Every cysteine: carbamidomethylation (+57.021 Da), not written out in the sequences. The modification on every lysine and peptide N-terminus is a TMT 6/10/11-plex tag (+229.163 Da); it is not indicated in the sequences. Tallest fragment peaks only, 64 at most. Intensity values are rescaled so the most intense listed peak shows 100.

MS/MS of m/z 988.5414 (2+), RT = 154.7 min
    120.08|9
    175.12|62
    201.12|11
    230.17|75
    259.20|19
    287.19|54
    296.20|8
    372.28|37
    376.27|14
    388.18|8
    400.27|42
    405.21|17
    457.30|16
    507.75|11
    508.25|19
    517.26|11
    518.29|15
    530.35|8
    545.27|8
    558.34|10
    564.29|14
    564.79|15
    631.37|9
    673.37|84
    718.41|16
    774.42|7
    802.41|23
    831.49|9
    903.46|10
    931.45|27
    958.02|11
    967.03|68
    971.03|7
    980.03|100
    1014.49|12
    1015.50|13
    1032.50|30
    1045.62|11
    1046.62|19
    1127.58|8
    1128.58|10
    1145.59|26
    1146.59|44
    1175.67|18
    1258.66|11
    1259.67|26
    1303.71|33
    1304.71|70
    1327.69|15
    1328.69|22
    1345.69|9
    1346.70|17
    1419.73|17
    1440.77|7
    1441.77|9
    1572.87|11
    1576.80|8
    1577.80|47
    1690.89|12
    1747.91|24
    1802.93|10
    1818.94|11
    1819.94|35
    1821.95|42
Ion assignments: 175.12 y1; 201.12 IS internal; 230.17 cleaved tag; 259.20 a1; 287.19 b1; 372.28 a2; 388.18 y3-NH3; 400.27 b2; 405.21 y3; 457.30 b3; 518.29 y4; 530.35 a4; 558.34 b4; 631.37 y5; 673.37 b5; 718.41 y6; 774.42 a6; 802.41 b6; 831.49 y7; 903.46 a7; 931.45 b7; 1014.49 b8-H2O; 1015.50 b8-H2O isotope; 1032.50 b8; 1045.62 y9; 1127.58 b9-H2O; 1128.58 b9-H2O isotope; 1145.59 b9; 1258.66 b10; 1303.71 y11; 1327.69 b11-H2O; 1328.69 b11-H2O isotope; 1345.69 b11; 1440.77 b12-H2O; 1441.77 b12-H2O isotope; 1576.80 y14
Top hit: GIGTDEETLISILTER, probability 0.99
Modified residues: only the fixed ones; Monoisotopic mass: 1975.0676 Da; Precursor error: +0.3 ppm; Share of listed intensity explained: 53%; Backbone bonds with an ion: 14 of 15; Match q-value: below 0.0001; Source protein: Annexin (ANXA3, A0ABI7Z9A7); Species: Felis catus

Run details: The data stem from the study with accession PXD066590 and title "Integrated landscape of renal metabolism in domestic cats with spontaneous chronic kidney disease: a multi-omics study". Source organism: Felis catus. Conditions of this sample: material: kidney cortex. Proteolysis: trypsin. Spectra from Orbitrap Fusion Lumos.